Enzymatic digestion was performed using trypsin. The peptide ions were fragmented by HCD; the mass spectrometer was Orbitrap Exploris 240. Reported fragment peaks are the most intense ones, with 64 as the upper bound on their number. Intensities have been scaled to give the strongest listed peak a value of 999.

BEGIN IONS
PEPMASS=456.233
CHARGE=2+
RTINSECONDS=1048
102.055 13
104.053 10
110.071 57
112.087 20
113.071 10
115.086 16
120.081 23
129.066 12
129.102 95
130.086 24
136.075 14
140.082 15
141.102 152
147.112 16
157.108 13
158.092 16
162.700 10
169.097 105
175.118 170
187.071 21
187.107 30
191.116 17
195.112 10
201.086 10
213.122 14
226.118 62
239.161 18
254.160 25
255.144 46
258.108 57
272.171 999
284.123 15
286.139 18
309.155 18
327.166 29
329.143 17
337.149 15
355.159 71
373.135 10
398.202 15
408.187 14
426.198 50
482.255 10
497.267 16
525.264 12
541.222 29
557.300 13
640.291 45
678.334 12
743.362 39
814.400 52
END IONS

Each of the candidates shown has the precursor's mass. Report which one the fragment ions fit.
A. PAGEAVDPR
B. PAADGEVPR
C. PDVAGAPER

Answer: A, PAGEAVDPR. Per candidate, the matched b and y ions number 11 for A, 9 for B and 2 for C.

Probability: 0.99
Peak annotations:
175.118 y1
272.171 y2
557.300 y5
743.362 y7
814.400 y8
169.097 b2
226.118 b3
355.159 b4
426.198 b5
525.264 b6
640.291 b7
157.108 y1-H2O
158.092 y1-NH3
254.160 y2-H2O
255.144 y2-NH3
337.149 b4-H2O
408.187 b5-H2O
141.102 a2
327.166 a4
398.202 a5
497.267 a6
129.066 internal-AG
187.071 internal-GE
201.086 internal-EA
258.108 internal-AGE
286.139 internal-AVD
329.143 internal-AGEA
102.055 E immonium
112.087 R-NH3 immonium